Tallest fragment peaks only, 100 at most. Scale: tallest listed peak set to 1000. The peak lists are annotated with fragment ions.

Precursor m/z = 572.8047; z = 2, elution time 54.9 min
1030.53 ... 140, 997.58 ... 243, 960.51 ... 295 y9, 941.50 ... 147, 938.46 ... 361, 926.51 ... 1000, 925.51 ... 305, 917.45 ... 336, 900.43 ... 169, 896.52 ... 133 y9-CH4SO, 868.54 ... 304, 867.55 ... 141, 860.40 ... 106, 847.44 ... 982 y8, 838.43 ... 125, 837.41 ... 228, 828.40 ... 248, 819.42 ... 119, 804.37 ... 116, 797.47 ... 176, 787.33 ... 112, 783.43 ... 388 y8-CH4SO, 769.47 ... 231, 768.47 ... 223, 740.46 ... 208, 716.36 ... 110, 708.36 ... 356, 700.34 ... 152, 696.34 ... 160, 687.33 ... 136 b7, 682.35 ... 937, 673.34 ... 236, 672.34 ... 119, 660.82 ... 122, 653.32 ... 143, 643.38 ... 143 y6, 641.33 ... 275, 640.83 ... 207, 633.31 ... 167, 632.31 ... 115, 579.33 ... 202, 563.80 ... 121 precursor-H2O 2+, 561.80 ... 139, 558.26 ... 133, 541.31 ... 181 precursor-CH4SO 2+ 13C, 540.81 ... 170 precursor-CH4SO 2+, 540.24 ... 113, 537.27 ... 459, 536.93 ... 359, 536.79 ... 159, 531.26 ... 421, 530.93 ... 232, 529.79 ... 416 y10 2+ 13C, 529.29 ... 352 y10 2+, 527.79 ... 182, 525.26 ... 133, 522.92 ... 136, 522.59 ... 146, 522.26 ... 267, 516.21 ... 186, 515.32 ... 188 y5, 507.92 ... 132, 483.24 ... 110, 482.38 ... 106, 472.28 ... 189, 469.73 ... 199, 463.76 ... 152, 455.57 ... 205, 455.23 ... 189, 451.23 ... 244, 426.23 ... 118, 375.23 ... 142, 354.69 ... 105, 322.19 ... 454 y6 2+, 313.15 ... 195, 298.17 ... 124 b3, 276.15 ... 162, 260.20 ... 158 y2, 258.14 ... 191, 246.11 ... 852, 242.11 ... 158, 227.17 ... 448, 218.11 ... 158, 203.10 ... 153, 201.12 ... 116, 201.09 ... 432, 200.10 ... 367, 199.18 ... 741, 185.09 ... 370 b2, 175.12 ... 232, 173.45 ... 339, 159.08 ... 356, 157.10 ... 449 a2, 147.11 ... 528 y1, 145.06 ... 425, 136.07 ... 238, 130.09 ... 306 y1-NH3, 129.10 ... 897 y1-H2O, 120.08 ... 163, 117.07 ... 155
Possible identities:
#1 SPIGM(+15.99)QGPTIK - very high
Mods: oxidation on M5
Molecular formula: C49H85N13O16S
Theoretical neutral mass: 1143.5958 Da
Precursor error: -0.8 ppm
Explained intensity: 26%
Precursor neutral mass: 1143.595 Da
Order taken from the database: G4-M5, P8-T9

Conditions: Conditions of this sample: material: cell lysate; treatment: vehicle (DMSO); time: 4 h. Protein digestion was performed with trypsin. For these measurements the instrument was Orbitrap Fusion.